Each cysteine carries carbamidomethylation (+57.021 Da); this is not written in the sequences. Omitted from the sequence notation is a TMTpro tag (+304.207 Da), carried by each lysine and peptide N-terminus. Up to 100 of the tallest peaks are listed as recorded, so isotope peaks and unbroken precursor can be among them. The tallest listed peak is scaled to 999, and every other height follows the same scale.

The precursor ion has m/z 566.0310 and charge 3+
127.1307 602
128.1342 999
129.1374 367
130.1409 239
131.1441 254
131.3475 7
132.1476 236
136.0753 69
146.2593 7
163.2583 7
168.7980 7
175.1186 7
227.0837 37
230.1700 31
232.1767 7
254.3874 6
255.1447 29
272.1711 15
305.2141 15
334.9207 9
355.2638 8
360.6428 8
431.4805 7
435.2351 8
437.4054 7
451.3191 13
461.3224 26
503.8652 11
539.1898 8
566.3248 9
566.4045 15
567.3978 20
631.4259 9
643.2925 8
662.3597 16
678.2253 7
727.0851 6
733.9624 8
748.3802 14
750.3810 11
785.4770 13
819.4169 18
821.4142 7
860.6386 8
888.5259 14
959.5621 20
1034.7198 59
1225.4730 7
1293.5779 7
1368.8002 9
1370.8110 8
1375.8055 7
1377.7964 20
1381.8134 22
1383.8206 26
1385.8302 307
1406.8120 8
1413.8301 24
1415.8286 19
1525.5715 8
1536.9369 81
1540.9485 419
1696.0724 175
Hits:
#1 KALLVQYPR	99%
Modified residues: only the fixed ones; Chemical formula: C67[13C]14H136N16[15N]4O18; Monoisotopic mass: 1695.0693 Da; Bonds covered: 7 of 8; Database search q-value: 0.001; Neutral mass: 1695.071 Da; Residues the ladder does not order: V5-Q6
Ions assigned: 127.1307 = reporter ion | 128.1342 = reporter ion | 129.1374 = reporter ion | 130.1409 = reporter ion | 131.1441 = reporter ion | 132.1476 = reporter ion | 136.0753 = imm Y | 175.1186 = y1 | 255.1447 = y2-NH3 | 272.1711 = y2 | 305.2141 = cleaved tag | 435.2351 = y3 | 461.3224 = b3 2+ | 631.4259 = b6 2+ | 662.3597 = y5 | 888.5259 = y7 | 959.5621 = y8 | 1034.7198 = b4 | 1696.0724 = precursor

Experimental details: The digestion used trypsin. The mass spectrometer was Orbitrap Exploris 480. These are deconvoluted peaks, so an ion of higher charge, the precursor included, can appear at its 1+ m/z.